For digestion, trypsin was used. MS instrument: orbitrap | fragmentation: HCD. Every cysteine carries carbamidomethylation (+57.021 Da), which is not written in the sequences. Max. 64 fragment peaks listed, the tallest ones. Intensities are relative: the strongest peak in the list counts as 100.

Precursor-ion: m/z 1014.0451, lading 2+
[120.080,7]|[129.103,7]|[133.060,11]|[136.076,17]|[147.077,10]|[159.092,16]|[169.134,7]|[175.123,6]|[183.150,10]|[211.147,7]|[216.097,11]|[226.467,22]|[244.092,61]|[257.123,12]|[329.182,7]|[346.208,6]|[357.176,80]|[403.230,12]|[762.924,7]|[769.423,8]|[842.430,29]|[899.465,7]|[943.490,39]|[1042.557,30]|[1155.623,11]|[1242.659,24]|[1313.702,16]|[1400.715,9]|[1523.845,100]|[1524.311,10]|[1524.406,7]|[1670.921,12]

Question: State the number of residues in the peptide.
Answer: The peptide is 18 residues long.

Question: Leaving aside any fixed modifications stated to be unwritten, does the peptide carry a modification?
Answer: No modifications to list.

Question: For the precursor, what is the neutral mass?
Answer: 2026.076 Da, which is the difference m/z − 1.00728 multiplied by 2.

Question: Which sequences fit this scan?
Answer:
1. NELFPIASLVTPNLDEVR | firm

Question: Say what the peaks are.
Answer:
mz,ion
120.080,immonium F
216.097,a(2)
244.092,b(2)
329.182,a(3)
357.176,b(3)
403.230,y(3)
842.430,y(7)
943.490,y(8)
1042.557,y(9)
1155.623,y(10)
1242.659,y(11)
1313.702,y(12)
1523.845,y(14)
1670.921,y(15)

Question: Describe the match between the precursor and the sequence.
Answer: The error is +1.1 ppm relative to the theoretical m/z of 1014.0440.

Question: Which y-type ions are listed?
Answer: y3, y7, y8, y9, y10, y11, y12, y14 and y15.

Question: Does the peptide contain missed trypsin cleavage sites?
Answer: No.

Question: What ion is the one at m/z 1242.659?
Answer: Ion: y(11). m/z: 1242.659. Corresponds to the last 11 residues (SLVTPNLDEVR), charge 1+.